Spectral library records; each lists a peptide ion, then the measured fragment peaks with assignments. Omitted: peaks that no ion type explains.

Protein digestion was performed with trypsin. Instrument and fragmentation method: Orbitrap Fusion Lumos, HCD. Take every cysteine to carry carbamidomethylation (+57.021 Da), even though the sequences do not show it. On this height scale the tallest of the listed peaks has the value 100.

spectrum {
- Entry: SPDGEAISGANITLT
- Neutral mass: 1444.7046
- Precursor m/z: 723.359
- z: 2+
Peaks
Peak: 157.097 / 16 a2
Peak: 185.092 / 10 b2
Peak: 186.087 / 9 int. AN
Peak: 200.139 / 6 int. NI-CO
Peak: 201.123 / 8 int. IS
Peak: 213.087 / 10 int. PD
Peak: 215.139 / 66 y2-H2O
Peak: 216.098 / 7 int. SGA
Peak: 228.134 / 9 int. NI
Peak: 233.149 / 44 y2
Peak: 243.108 / 7 int. GAN
Peak: 282.108 / 5 b3-H2O
Peak: 300.118 / 10 b3
Peak: 302.097 / 6 int. DGE
Peak: 311.171 / 30 int. NIT-H2O
Peak: 316.186 / 26 y3-H2O
Peak: 329.181 / 4 int. NIT
Peak: 330.141 / 23 int. SGAN
Peak: 357.140 / 5 b4
Peak: 399.150 / 16 int. PDGE
Peak: 429.269 / 4 y4-H2O
Peak: 458.187 / 10 a5
Peak: 468.171 / 8 b5-H2O
Peak: 470.185 / 17 int. PDGEA
Peak: 486.182 / 32 b5
Peak: 529.225 / 7 a6
Peak: 539.207 / 13 b6-H2O
Peak: 557.219 / 49 b6
Peak: 642.308 / 21 a7
Peak: 652.291 / 19 b7-H2O
Peak: 670.302 / 82 b7
Peak: 739.324 / 8 b8-H2O
Peak: 757.332 / 22 b8
Peak: 758.404 / 5 y8-H2O
Peak: 796.346 / 11 b9-H2O
Peak: 814.353 / 23 b9
Peak: 857.400 / 7 a10
Peak: 867.375 / 15 b10-H2O
Peak: 885.393 / 59 b10
Peak: 971.438 / 9 a11
Peak: 981.427 / 19 b11-H2O
Peak: 982.414 / 22 b11-NH3
Peak: 999.435 / 100 b11
Peak: 1094.509 / 6 b12-H2O
Peak: 1095.499 / 5 b12-NH3
Peak: 1112.513 / 18 b12
Peak: 1195.555 / 41 b13-H2O
Peak: 1213.564 / 8 b13
}
Confidence: 99%